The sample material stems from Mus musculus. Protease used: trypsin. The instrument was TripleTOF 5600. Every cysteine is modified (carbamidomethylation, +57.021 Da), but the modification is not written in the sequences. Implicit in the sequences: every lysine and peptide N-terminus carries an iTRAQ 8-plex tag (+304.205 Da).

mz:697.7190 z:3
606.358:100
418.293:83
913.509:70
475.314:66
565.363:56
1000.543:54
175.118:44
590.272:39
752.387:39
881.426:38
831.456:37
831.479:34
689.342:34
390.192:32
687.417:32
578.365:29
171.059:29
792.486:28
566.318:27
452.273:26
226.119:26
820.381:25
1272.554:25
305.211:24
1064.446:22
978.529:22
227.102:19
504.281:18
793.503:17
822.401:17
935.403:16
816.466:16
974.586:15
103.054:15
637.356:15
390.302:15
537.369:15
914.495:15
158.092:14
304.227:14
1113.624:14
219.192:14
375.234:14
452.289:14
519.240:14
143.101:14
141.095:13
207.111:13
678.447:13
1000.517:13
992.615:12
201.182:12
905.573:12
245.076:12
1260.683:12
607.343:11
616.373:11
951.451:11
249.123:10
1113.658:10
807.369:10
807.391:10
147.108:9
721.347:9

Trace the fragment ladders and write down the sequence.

The precursor m/z of 697.7190 at charge 3+ translates to a neutral mass of 2090.135 Da.

y series, C-terminal residue first, counted from water plus a proton (19.018):
y1 175.118: +156.100 = R
y 616.373: +441.255 = unidentified residues
y 687.417: +71.044 = A
y 816.466: +129.049 = E
y 913.509: +97.043 = P
y 1000.543: +87.034 = S
y 1113.624: +113.081 = L/I
y 1260.683: +147.059 = F
From the last y ion to the intact peptide (MH+): 830.46 = unidentified residues

Beginning at a proton (1.007), read the b ions from the N-terminus:
b1 418.293: +417.286 = L/I with the terminal +304.21
b2 475.314: +57.021 = G
b3 606.358: +131.044 = M
b5 831.479: +225.121 = possibly P + Q
b6 978.529: +147.050 = F

From these steps alone: LGM(225.121 Da)FLSPEA(441.255 Da)R. L = Leu or Ile.

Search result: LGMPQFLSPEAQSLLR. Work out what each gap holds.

The gap of 225.121 is PQ, calculated 225.111.
The gap of 441.255 is QSLL, calculated 441.259.
The whole peptide comes to 2090.150 Da, against 2090.135 measured.

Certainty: 0.99
Identified fragments:
* 158.092 = y1-17
* 175.118 = y1
* 305.211 = tag ion
* 390.302 = a1
* 418.293 = b1
* 475.314 = b2
* 578.365 = a3
* 606.358 = b3
* 616.373 = y5
* 687.417 = y6
* 816.466 = y7
* 831.479 = b5
* 913.509 = y8
* 978.529 = b6
* 1000.543 = y9
* 1113.624 = y10
* 1260.683 = y11